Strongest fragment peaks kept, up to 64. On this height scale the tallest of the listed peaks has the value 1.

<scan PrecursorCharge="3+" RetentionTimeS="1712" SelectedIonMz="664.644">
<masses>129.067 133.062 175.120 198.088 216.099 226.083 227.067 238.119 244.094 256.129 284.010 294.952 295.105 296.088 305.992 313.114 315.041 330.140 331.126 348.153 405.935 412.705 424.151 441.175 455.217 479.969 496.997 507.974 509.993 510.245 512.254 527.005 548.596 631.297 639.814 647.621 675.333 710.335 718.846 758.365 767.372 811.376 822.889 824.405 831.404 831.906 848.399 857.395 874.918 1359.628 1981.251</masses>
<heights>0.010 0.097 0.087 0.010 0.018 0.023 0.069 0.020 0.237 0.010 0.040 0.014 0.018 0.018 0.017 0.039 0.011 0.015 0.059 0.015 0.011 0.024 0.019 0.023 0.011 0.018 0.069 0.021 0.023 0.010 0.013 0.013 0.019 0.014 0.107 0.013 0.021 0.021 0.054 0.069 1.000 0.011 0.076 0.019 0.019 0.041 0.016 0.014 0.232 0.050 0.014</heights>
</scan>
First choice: DQSQPSAPLEDQSYRDR (0.99)
Calculated monoisotopic mass: 1990.8981 Da
Matched intensity: 78%
Protein match: IQ domain-containing protein C (IQCC, Q4KMZ1)
Position in protein: 220-236
Measured neutral mass: 1990.910 Da
Identified fragments: 175.120 (y1), 216.099 (a2), 226.083 (b2-H2O), 227.067 (b2-NH3), 238.119 (internal PSA-H2O), 244.094 (b2), 256.129 (internal PSA), 313.114 (b3-H2O), 331.126 (b3), 412.705 (y6++), 441.175 (b4-H2O), 455.217 (internal PLED), 631.297 (y10-NH3++), 639.814 (y10++), 675.333 (y11++), 710.335 (y12-NH3++), 718.846 (y12++), 758.365 (y13-H2O++), 767.372 (y13++), 822.889 (y14-NH3++), 824.405 (y6), 831.404 (y14++), 874.918 (y15++)

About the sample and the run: The sample comes from Homo sapiens. Protease for the digest: trypsin. Fragmentation type: HCD.